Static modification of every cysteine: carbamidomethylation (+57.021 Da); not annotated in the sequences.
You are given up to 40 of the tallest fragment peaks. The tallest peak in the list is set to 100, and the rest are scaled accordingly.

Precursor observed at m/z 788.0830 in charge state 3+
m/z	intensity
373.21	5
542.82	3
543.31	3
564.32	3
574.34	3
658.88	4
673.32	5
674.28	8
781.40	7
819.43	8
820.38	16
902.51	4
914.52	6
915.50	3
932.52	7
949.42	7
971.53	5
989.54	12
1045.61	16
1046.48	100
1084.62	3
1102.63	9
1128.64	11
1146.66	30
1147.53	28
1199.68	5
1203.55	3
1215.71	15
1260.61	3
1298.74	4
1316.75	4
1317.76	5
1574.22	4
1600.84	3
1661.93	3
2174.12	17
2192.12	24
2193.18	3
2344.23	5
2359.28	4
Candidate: AVPLAEHLASILTPEFANDPEK
How sure: probable
Formula: C107H168N26O34; Precursor error: +2.3 ppm; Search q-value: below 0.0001
Identified fragments:
y9 1046.48
y10 1147.53
y20 2192.12
y20-H2O 2174.12
y7 820.38
b12 1215.71
b10 989.54
b11 1102.63
int. PEFAND 674.28
y8 949.42
y6 673.32
y3 373.21
b13 iso1 1317.76
b10-H2O 971.53
b13 1316.75
b13-H2O 1298.74
b13 2+ 658.88
b9 902.51
y11 1260.61
b11-H2O 1084.62

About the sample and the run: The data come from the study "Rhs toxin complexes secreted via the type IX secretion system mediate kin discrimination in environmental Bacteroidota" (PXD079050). Sample: Chryseobacterium nematophagum. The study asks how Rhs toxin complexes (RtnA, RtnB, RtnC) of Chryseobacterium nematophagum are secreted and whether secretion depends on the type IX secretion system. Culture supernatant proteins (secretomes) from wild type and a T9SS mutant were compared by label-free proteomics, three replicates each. Sample conditions: material: culture supernatant (secreted proteins); time: overnight culture; extract: TCA precipitation. Proteins were digested with trypsin. Instrument: timsTOF HT.